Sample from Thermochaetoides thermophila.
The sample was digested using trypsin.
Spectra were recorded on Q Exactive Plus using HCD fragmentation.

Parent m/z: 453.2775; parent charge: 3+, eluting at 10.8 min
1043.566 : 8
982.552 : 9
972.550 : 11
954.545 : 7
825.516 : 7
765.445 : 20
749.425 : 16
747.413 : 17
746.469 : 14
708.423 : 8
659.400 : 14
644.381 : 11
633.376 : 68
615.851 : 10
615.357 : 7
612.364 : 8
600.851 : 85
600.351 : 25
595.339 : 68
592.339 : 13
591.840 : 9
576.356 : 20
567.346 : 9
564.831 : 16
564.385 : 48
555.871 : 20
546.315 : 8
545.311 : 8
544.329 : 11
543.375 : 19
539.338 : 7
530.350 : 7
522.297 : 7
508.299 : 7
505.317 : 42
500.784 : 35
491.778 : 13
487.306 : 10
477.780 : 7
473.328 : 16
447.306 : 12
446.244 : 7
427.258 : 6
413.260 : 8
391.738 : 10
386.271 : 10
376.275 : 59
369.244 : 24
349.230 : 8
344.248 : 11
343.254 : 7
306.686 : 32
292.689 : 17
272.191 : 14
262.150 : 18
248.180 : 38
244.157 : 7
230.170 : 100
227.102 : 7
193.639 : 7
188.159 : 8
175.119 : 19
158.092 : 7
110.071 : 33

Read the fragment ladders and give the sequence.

The 3+ precursor at m/z 453.2775 corresponds to a neutral mass of 1356.811 Da.

Beginning at water plus a proton (19.018), read the y ions from the C-terminus:
y1 376.275: +357.257 = K(+229.16)
y2 505.317: +129.042 = E
y3 576.356: +71.039 = A
y4 633.376: +57.020 = G
y 972.550: +339.174 = a gap, left open
Interval from the last y ion to the full peptide (MH+): 385.27 = R with the terminal +229.16

b series, reading in from the N-terminus, initial value a proton (1.007):
b1 386.271: +385.264 = R with the terminal +229.16
b3 612.364: +226.093 = a gap that fits E + P (order open)
b 982.552: +370.188 = a gap, left open
(MH+ - H2O) less the final b ion: 357.26 = K(+229.16)

Joining the ladders at b 612.364 and y 633.376: 113.09 = L/I

Together the steps give (+229.16)-R<gap 226.093>LGAEK(+229.16), with each open stretch written as its mass. I and L are not distinguished.

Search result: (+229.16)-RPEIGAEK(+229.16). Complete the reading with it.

Gap 226.093 -> PE (226.095)
Its calculated mass is 1356.813 Da, and the precursor gives 1356.811.

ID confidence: 99%
Fragment assignments: y1 at 376.275, y2 at 505.317, y3 at 576.356, y4 at 633.376, y7 at 972.550, b1 at 386.271, b1++ at 193.639, b3 at 612.364, b3++ at 306.686, b5++ at 391.738, b6++ at 427.258, b7 at 982.552, b7++ at 491.778, y2-H2O at 487.306, y2-H2O++ at 244.157, y7-H2O at 954.545, y7-H2O++ at 477.780, b3-NH3 at 595.339, b4-NH3 at 708.423, b5-NH3 at 765.445, cleaved tag at 230.170